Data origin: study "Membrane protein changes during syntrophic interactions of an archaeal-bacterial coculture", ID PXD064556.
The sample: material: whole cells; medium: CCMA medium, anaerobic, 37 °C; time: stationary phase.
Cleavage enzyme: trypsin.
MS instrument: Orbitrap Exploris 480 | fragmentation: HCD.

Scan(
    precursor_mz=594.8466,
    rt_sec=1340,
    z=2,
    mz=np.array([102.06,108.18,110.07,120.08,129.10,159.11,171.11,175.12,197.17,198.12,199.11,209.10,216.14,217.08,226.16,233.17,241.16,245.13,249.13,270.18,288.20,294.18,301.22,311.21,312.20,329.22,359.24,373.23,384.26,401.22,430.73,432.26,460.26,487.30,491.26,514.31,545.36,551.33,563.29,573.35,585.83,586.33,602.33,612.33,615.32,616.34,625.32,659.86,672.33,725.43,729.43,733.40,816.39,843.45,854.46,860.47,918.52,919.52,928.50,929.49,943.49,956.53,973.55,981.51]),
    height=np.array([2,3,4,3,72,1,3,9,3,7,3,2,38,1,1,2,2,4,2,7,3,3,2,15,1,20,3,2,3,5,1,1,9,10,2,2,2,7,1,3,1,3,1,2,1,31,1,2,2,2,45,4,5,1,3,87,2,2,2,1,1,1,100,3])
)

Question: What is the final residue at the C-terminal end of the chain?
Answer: The residue is arginine (R).

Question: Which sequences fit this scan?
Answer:
- SKLMIEQALR, 0.99

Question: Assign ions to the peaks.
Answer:
ion	m/z
y1	175.12
y2	288.20
y3	359.24
y4	487.30
y5	616.34
y6	729.43
y7	860.47
y7^2	430.73
y8	973.55
y9^2	551.33
b2	216.14
b3	329.22
b4	460.26
y7-NH3	843.45
y8-NH3	956.53
b2-H2O	198.12
b2-NH3	199.11
b3-H2O	311.21
a3	301.22
a4	432.26
prec-H2O^2	585.83
prec-NH3^2	586.33
internal LM	245.13
Imm-E	102.06

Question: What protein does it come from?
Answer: UDP-glucose 4-epimerase (galE, Q72CC3, Nitratidesulfovibrio vulgaris), residues 150 to 159.

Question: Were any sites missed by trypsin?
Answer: 1; cleavage was missed after K2.